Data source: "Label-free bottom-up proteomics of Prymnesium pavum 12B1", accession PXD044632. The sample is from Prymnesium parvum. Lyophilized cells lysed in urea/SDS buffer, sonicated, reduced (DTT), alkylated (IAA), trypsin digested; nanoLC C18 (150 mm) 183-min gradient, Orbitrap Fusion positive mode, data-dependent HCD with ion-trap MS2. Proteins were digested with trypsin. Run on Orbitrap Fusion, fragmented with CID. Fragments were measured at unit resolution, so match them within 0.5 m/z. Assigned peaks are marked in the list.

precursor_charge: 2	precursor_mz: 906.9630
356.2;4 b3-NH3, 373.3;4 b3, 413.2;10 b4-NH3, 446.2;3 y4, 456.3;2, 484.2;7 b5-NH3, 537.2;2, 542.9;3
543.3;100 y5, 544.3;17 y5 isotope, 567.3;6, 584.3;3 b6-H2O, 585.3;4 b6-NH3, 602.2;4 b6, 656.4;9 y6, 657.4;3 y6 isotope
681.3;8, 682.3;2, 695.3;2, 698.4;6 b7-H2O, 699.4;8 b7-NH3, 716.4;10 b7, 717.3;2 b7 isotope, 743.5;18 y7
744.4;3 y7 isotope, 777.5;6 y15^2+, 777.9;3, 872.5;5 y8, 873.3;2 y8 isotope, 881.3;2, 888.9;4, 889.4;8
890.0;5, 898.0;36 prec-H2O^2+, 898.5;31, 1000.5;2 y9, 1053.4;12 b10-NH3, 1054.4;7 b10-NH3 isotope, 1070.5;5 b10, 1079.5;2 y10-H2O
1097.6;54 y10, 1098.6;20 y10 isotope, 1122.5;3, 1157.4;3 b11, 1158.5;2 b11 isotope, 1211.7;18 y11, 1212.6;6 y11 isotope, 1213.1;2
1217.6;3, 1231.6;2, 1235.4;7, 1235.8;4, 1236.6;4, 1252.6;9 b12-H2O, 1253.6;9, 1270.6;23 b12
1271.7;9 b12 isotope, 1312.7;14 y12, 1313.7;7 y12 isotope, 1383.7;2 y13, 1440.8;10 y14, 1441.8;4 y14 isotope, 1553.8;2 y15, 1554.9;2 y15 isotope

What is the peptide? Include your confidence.
- QMLGATNPQESLPGTIR (almost certain)